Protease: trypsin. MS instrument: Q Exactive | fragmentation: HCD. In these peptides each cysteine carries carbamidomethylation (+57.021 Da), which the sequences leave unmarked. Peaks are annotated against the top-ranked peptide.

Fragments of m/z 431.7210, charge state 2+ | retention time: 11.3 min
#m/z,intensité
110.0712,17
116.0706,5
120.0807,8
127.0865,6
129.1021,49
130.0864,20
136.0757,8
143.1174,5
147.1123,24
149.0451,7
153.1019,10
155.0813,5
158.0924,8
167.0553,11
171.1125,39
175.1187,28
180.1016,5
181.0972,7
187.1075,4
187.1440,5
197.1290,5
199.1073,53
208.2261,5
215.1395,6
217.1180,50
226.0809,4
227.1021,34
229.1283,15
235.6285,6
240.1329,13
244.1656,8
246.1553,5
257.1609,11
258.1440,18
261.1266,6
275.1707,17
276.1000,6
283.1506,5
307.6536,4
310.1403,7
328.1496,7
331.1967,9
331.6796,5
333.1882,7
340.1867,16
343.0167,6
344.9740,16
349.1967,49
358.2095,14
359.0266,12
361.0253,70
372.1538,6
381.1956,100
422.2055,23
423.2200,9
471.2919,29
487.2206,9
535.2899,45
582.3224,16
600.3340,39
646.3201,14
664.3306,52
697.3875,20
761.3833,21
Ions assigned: y1 = 147.1123 | y2 = 275.1707 | y3 = 422.2055 | y4 = 535.2899 | y5 = 664.3306 | y6 = 761.3833 | y6++ = 381.1956 | b2 = 199.1073 | b3 = 328.1496 | y1-H2O = 129.1021 | y1-NH3 = 130.0864 | y2-H2O = 257.1609 | y2-NH3 = 258.1440 | y3-CH4SO = 358.2095 | y4-CH4SO = 471.2919 | y5-CH4SO = 600.3340 | y5-H2O = 646.3201 | y6-CH4SO = 697.3875 | y6-CH4SO++ = 349.1967 | b2-H2O = 181.0972 | b3-H2O = 310.1403 | b4-H2O = 423.2200 | a2 = 171.1125 | internal-PEL = 340.1867 | internal-PELM(ox) = 487.2206
Sequence: TPELM(ox)QK (99%)
Modified residues: oxidation on M5
Elemental formula: C36H63N9O13S
Theoretical neutral mass: 861.4266 Da
Matched intensity: 60%
Residues the ladder does not order: none